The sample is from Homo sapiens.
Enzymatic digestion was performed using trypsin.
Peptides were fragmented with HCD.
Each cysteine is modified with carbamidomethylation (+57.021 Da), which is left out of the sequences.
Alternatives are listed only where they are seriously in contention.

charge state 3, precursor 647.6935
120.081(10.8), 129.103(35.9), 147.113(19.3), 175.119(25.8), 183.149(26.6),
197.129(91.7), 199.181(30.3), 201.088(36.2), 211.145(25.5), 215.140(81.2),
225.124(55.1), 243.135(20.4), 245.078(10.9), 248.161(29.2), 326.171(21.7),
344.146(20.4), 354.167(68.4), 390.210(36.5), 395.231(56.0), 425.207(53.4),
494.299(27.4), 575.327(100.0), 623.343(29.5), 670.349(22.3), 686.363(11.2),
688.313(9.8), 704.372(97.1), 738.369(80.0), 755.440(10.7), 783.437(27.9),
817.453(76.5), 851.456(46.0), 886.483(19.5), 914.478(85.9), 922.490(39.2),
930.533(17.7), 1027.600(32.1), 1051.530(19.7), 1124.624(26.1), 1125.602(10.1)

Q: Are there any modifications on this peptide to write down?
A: No, none.

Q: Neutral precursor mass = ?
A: By the relation M = (m/z − 1.00728) × 3, M is 1940.059 Da.

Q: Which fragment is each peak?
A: 175.119 is y1; 390.210 is y3; 575.327 is y5; 704.372 is y6; 817.453 is y7; 930.533 is y8; 1027.600 is y9; 670.349 is b6; 783.437 is b7; 914.478 is b8; 1124.624 is b10; 686.363 is y6-H2O; 199.181 is a2; 755.440 is a7; 886.483 is a8

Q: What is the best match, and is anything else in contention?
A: IIDGRDLMPLLEGKSQR
Est. probability: 0.99

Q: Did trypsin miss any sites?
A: missed=2; after R5 and K14.

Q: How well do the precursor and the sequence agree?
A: The theoretical m/z is 647.6911, which gives an error of +3.8 ppm.